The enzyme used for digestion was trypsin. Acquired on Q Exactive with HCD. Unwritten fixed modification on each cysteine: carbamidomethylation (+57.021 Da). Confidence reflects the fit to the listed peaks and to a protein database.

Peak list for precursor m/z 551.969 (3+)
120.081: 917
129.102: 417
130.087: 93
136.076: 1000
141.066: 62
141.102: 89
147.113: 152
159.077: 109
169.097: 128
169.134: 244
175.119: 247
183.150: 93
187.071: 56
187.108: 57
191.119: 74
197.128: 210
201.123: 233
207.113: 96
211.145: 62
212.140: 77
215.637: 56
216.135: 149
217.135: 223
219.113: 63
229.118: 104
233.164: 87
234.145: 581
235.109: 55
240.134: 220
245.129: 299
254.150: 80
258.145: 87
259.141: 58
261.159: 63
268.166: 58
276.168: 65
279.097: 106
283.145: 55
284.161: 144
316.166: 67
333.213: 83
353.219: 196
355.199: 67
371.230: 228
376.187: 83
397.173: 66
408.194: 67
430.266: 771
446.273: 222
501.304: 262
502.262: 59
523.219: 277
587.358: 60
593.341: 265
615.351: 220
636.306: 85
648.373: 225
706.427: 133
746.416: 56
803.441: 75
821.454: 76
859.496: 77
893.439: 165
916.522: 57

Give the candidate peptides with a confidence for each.
KELPFYDLFAPVSK
Est. probability: 0.99

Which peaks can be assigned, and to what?
120.081  immonium F
129.102  y1-H2O
130.087  y1-NH3
136.076  immonium Y
141.102  int(AP-CO)
147.113  y1
169.097  int(AP)
169.134  int(PV-CO)
183.150  int(LP-CO)
187.108  int(VS)
191.119  int(FA-CO)
197.128  int(PV)
201.123  int(DL-CO)
211.145  int(LP)
215.637  y4++
216.135  y2-H2O
217.135  int(PF-CO)
219.113  int(FA)
229.118  int(DL)
233.164  int(LF-CO)
234.145  y2
240.134  b2-H2O
245.129  int(PF)
258.145  b2
261.159  int(LF)
268.166  int(APV)
279.097  int(YD)
284.161  int(PVS)
316.166  int(FAP)
333.213  y3
353.219  b3-H2O
355.199  int(APVS)
371.230  b3
376.187  int(DLF)
408.194  int(PFY)
430.266  y4
501.304  y5
523.219  int(PFYD)
587.358  a5
615.351  b5
636.306  int(PFYDL)
648.373  y6
893.439  b7

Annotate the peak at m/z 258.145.
The identity of the m/z 258.145 peak is b2: the first 2 residues (KE), charge 1+.

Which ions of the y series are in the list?
y1, y2, y3, y4, y5 and y6.

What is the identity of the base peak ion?
At m/z 136.076 the ion is immonium Y, which denotes the immonium ion of tyrosine.

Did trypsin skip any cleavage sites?
1: after K1.